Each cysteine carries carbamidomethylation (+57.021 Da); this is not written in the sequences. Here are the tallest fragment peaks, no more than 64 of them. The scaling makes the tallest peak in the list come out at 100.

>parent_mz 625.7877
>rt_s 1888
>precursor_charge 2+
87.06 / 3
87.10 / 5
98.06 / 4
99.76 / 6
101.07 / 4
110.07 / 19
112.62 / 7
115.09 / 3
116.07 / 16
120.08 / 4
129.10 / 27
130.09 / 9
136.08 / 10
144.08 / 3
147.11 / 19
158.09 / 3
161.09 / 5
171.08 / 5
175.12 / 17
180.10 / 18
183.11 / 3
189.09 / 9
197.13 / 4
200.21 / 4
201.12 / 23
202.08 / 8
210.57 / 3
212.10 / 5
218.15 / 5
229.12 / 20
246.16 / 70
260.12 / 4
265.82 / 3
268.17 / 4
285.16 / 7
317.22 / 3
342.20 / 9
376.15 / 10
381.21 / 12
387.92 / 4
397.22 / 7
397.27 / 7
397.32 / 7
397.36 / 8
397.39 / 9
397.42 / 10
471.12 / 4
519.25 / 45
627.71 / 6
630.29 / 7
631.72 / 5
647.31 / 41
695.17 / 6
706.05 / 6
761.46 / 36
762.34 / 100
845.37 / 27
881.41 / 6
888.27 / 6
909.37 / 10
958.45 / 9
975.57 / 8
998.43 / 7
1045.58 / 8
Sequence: LDLM[Oxidation]DQGTDAR
Match confidence: high
Competing matches: nothing close
Modified residues: oxidation on M4; Elemental formula: C49H83N15O21S; Calculated mass: 1249.5609 Da; Error: -0.0 ppm; Cleavages seen: 7 of 10
Assignments: 101.07 is imm. Q, 158.09 is y1-NH3, 175.12 is y1, 201.12 is a2, 229.12 is b2, 246.16 is y2, 342.20 is b3, 376.15 is DLM[Oxidation] internal, 519.25 is y5, 630.29 is y6-NH3, 647.31 is y6, 762.34 is y7, 845.37 is y8-CH4SO, 909.37 is y8, 958.45 is y9-CH4SO

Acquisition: Taxon: Schistosoma mansoni. Sample details: material: esophageal fragment; time: adult, 45 days after mouse infection. Protease: trypsin.